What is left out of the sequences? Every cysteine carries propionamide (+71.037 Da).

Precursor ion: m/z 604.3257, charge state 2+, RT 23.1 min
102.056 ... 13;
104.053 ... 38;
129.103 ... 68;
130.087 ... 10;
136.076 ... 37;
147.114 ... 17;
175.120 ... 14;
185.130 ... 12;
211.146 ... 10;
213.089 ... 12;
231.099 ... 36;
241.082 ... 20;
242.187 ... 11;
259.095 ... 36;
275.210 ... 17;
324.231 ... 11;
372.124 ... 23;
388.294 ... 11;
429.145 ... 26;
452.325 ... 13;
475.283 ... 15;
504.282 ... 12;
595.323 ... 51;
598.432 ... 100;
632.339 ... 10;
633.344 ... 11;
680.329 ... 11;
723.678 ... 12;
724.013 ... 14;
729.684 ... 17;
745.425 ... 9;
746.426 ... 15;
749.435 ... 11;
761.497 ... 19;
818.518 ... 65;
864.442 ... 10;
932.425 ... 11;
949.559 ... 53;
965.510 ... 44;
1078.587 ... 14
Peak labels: 147.114: y1, 275.210: y2, 388.294: y3, 598.432: y5, 761.497: y6, 818.518: y7, 949.559: y8, 475.283: y8(2+), 259.095: b2, 129.103: y1-H2O, 130.087: y1-NH3, 241.082: b2-H2O, 372.124: b3-H2O, 429.145: b4-H2O, 102.056: a1, 231.099: a2, 595.323: p-H2O(2+), 211.146: PL internal, 242.187: LK internal, 324.231: PLL internal, 452.325: PLLK internal, 104.053: immonium M, 136.076: immonium Y
What it could be:
- EEMGYPLLKK (high)
PTMs: none | Matched intensity: 74% | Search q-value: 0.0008 | Protein match: Glycine--tRNA ligase alpha subunit (glyQ, A0A1M6A5V3) | Position in protein: 280-289

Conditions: Source organism: Desulfofundulus sp. TPOSR. Sample conditions: strain: TPOSR (DSM 110707); genome: GCF_011393055.1; material: cells; treatment: lactate (20 mM) as electron donor; time: mid-exponential phase. Peptides were generated by digestion with trypsin. Run on Orbitrap Exploris 480, fragmented with HCD.